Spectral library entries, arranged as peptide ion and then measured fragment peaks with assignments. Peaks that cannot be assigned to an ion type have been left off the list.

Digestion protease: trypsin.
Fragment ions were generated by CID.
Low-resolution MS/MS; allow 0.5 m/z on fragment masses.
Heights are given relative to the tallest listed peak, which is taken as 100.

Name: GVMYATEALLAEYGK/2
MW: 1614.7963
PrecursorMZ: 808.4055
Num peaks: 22
367.1 39 y3
496.1 57 y4
522.2 19 b5
567.3 93 y5
568.2 28 y5 isotope
680.3 77 y6
734.2 36 b7-H2O
793.4 30 y7
799.5 79 p-H2O++
864.5 54 y8
936.4 51 b9
937.4 33 b9 isotope
993.5 25 y9
1049.5 85 b10
1094.5 32 y10
1095.5 27 y10 isotope
1120.5 100 b11
1121.5 32 b11 isotope
1231.6 24 b12-H2O
1249.6 45 b12
1250.4 26 b12 isotope
1412.6 23 b13
ID confidence: secure, 99%

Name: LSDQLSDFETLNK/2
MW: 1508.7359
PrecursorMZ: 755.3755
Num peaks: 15
444.0 13 b4
475.2 19 y4
540.2 10 b5-NH3
557.2 25 b5
604.2 25 y5
746.1 69 p-H2O++
866.4 29 y7
906.3 10 b8
953.4 100 y8
954.4 28 y8 isotope
1035.4 11 b9
1066.5 33 y9
1067.4 15 y9 isotope
1194.5 10 y10
1309.6 9 y11
ID confidence: secure, 99%

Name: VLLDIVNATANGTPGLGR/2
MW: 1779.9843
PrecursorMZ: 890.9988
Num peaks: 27
499.3 100 y5
500.3 11 y5 isotope
653.6 11 b6
657.2 13 y7
767.4 8 b7
771.3 7 y8
820.4 6 b8-H2O
821.6 10 b8-NH3
824.4 11 y9-H2O
832.7 10 y17-H2O++
838.5 14 b8
839.4 6 b8 isotope
841.4 20 y17++
842.4 22 y9
843.5 9 y9 isotope
882.1 99 p-H2O++
925.6 8 y10-H2O
943.5 11 y10
1010.5 8 b10
1110.5 7 y12-H2O
1124.4 11 b11
1128.7 17 y12
1181.5 11 b12
1264.7 24 b13-H2O
1282.7 59 b13
1283.7 13 b13 isotope
1549.8 13 b16
ID confidence: secure, 99%

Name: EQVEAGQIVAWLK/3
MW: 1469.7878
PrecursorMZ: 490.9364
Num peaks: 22
260.1 5 y2
339.2 9 b3-H2O
365.1 11 y6++
371.6 38 b7++
419.2 24 b8-H2O++
428.2 81 b8++ or y3-H2O
446.1 19 y3
457.6 18 y8++
477.7 54 b9++
513.4 11 b10++
517.3 50 y4
518.2 17 y4 isotope
557.9 27 y10++
607.5 18 y11++
614.3 9 b6
616.3 100 y5
617.3 35 y5 isotope
729.5 44 y6
730.5 13 y6 isotope
742.3 40 b7
855.4 21 b8
856.4 9 b8 isotope
ID confidence: secure, 99%

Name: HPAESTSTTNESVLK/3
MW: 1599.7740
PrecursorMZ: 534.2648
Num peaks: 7
522.4 100 b5
523.3 5 b5 isotope
578.5 2 b11++
621.8 2 b12++
689.4 5 y6
690.4 2 y6 isotope
727.9 4 b14++
ID confidence: secure, 99%

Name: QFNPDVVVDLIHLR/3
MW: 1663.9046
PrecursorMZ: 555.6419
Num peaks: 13
175.1 3 y1
383.9 9 y6++
425.4 7 y3
433.4 8 y7++
464.1 12 y12+++
474.0 12 y8-H2O++
482.9 13 y8++
538.1 87 y4
539.1 22 y4 isotope
549.7 100 p-H2O+++
638.3 41 y11++
695.4 25 y12++
766.4 4 y6
ID confidence: secure, 99%